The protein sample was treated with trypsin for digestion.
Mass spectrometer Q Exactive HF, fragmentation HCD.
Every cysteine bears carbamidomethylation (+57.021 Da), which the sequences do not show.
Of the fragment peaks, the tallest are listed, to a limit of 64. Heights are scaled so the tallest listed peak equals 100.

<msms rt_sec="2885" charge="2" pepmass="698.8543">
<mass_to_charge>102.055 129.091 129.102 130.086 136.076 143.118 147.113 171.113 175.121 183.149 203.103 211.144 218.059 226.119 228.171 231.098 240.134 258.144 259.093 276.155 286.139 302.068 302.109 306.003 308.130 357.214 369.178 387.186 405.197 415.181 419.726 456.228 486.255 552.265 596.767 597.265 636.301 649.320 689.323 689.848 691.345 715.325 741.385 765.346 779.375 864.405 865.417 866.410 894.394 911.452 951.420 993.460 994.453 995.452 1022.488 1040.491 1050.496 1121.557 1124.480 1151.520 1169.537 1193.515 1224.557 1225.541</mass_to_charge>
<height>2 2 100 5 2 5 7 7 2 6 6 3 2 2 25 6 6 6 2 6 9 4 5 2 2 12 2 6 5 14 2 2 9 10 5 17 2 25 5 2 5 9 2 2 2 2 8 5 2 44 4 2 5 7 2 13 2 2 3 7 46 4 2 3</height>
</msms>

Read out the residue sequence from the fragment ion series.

Precursor: m/z 698.8543; charge: 2+; neutral mass: 1395.694 Da.

The y series is read from the C-terminus and starts from water plus a proton (19.018):
y1 147.113: +128.095 = K
y2 276.155: +129.042 = E
y3 405.197: +129.042 = E
y4 552.265: +147.068 = F
y5 715.325: +163.060 = Y
y7 911.452: +196.127 = possibly P + V (order not shown)
y8 1040.491: +129.039 = E
y9 1169.537: +129.046 = E
Last y ion to MH+: 227.16 = possibly K + V (order not shown)

b series read N-terminus first; origin at a proton (1.007):
b2 228.171: +227.164 = possibly K + V (order not shown)
b3 357.214: +129.043 = E
b4 486.255: +129.041 = E
b 1121.557: +635.302 = a stretch that the mass alone does not identify
Spacing between the final b ion and MH+ minus water: 257.13 = possibly A + W, or E + K, or R + T (order not shown)

That gives {227.164}EE{196.127}YFEEK; these steps do not settle the rest.

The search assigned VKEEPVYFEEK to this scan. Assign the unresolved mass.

VK weighs 227.163, for the gap of 227.164.
PV weighs 196.121, for the gap of 196.127.
Peptide mass: 1395.692 Da (calculated).

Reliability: almost certain, 99%
Fragment assignments:
147.113  y1
276.155  y2
405.197  y3
552.265  y4
715.325  y5
911.452  y7
456.228  y7^2
1040.491  y8
1169.537  y9
649.320  y10^2
228.171  b2
357.214  b3
486.255  b4
1121.557  b9
129.102  y1-18
130.086  y1-17
258.144  y2-18
387.186  y3-18
1022.488  y8-18
1151.520  y9-18
211.144  b2-17
689.848  prec-18^2
231.098  int(EE-28)
259.093  int(EE)
636.301  int(PVYFE)
765.346  int(PVYFEE)
102.055  imm. E
136.076  imm. Y